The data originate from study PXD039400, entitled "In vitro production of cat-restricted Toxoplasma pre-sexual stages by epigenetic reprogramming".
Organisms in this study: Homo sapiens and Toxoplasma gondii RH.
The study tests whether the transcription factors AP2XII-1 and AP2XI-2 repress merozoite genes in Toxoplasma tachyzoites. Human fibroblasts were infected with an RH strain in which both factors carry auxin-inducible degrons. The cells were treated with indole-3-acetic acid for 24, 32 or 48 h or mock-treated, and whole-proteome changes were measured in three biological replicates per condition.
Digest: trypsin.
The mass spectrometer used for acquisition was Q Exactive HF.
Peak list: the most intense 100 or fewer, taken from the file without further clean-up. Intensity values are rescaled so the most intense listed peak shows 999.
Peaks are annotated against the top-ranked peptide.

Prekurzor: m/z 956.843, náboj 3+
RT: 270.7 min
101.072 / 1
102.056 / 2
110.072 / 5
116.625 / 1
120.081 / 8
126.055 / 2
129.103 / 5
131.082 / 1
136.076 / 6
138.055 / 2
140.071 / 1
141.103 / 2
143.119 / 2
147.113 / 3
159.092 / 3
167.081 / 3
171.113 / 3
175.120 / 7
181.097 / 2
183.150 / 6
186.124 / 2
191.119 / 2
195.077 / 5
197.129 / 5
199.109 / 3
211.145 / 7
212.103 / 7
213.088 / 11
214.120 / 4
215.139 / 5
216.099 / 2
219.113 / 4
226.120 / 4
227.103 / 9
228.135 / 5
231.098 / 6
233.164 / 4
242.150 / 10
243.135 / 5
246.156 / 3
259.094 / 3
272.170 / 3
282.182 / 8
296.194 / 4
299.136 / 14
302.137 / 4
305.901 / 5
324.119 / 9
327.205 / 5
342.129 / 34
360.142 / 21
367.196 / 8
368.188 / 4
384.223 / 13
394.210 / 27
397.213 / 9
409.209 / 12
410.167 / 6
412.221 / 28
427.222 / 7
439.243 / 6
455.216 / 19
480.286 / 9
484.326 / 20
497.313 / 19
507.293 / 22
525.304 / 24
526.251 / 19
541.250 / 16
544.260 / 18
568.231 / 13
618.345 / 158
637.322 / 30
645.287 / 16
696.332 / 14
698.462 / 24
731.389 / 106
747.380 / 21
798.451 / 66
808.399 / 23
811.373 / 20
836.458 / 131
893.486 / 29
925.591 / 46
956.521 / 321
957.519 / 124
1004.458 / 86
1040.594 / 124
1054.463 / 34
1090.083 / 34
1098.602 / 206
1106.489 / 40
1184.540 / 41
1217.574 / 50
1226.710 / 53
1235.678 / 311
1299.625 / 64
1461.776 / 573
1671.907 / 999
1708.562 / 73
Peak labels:
175.120 y1 +R
798.451 y6
1235.678 y10
618.345 y10²⁺
1461.776 y12 +PE
731.389 y12²⁺
1671.907 y14 +PL
836.458 y14²⁺
1098.602 y19²⁺
231.098 b2 +ET
360.142 b3 +E
544.260 b5 +LA
1090.083 y19-NH3²⁺
213.088 b2-H2O
342.129 b3-H2O
455.216 b4-H2O
526.251 b5-H2O
102.056 a1
183.150 int LP-CO
199.109 int EP-CO
211.145 int LP
212.103 int PN
215.139 int EL-CO
227.103 int EP
243.135 int EL
299.136 int PNS
412.221 int PNSL
525.304 int PNSLL
120.081 imm(F)
136.076 imm(Y)
First choice: ETELAEPNSLLPLPEPPKDSFLLYR
Confidence: highly likely
Other possibilities: none
Modifications: none
Calculated mass: 2867.4957 Da
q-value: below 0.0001
Protein match: Transcription initiation factor TFIID subunit 5, putative (BN1205_009680, B9QI17)
Organism: Toxoplasma gondii